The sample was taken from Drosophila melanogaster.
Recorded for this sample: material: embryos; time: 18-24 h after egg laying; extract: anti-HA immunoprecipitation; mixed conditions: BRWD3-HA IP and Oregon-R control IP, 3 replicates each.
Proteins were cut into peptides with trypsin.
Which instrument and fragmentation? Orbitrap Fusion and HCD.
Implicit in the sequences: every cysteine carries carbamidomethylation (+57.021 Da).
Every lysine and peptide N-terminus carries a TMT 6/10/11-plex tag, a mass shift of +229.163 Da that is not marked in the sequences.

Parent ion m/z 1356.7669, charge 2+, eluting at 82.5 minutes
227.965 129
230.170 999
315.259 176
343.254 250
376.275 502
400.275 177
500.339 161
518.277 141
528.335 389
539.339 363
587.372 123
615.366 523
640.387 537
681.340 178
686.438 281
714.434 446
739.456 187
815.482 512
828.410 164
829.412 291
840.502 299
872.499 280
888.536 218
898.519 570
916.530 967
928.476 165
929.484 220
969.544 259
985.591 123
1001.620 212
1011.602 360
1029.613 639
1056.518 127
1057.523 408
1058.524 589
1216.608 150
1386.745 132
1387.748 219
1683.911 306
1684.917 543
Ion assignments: {"376.275": "y1+ +K", "539.339": "y2+ +Y", "640.387": "y3+ +T", "739.456": "y4+ +V", "840.502": "y5+ +T", "969.544": "y6+ +E", "1386.745": "y10+", "1683.911": "y13+ +PTV", "343.254": "b1+ +L", "400.275": "b2+ +G", "528.335": "b3+ +Q", "615.366": "b4+ +S", "714.434": "b5+ +V", "815.482": "b6+ +T", "916.530": "b7+ +T", "1029.613": "b8+ +I", "898.519": "b7-H2O+", "1011.602": "b8-H2O+", "315.259": "a1+", "500.339": "a3+", "587.372": "a4+", "686.438": "a5+", "888.536": "a7+", "1001.620": "a8+", "230.170": "cleaved tag", "1387.748": "y10+ 13C", "1684.917": "y13+ 13C"}
Rank 1: LGQSVTTIPTVGFNVETVTYK (near certain)
Mods: only the fixed ones
Chemical formula: C118[13C]8H204N26[15N]2O37
Calculated monoisotopic mass: 2711.5151 Da
Error: +1.5 ppm
Matched intensity: 78%
Observed mass: 2711.519 Da